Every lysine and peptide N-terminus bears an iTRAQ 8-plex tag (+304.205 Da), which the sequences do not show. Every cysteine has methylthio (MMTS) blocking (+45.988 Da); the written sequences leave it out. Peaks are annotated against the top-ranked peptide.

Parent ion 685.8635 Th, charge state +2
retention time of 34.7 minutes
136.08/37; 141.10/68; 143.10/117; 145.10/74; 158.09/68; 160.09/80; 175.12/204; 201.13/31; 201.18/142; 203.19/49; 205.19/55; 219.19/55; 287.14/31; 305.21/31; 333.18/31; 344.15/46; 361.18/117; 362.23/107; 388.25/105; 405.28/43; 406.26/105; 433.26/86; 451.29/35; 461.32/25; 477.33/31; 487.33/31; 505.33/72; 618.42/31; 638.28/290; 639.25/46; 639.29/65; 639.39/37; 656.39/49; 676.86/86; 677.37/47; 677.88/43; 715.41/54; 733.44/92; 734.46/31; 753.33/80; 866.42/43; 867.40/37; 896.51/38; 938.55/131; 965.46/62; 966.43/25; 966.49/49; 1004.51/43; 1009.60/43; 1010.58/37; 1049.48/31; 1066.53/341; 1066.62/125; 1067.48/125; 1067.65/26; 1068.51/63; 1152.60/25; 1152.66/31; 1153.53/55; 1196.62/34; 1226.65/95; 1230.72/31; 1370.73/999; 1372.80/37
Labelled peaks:
m/z 175.12: y1 +R
m/z 361.18: y3 +GE
m/z 638.28: y5 +YN
m/z 965.46: y8 +VID
m/z 406.26: b1 +T
m/z 505.33: b2 +V
m/z 618.42: b3 +I
m/z 733.44: b4 +D
m/z 896.51: b5 +Y
m/z 1196.62: b8 +NGE
m/z 158.09: y1-NH3
m/z 287.14: y2-NH3
m/z 344.15: y3-NH3
m/z 487.33: b2-H2O
m/z 477.33: a2
m/z 676.86: p-H2O^2+
m/z 136.08: imm. Y
m/z 305.21: tag ion
Best candidate: TVIDYNGER
Probability: 99%
Other possibilities: -
Modified residues: only the fixed ones
Elemental formula: C52[13C]7H95N16[15N]O20
Monoisotopic mass: 1369.7144 Da
Error: -1.5 ppm
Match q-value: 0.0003
Neutral mass: 1369.712 Da

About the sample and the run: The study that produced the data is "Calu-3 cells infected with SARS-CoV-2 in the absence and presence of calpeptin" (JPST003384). Source species: Homo sapiens. Conditions of this sample: strain: Calu-3; material: cells. Digestion of the proteins employed trypsin. What were the spectra measured on? TripleTOF 5600.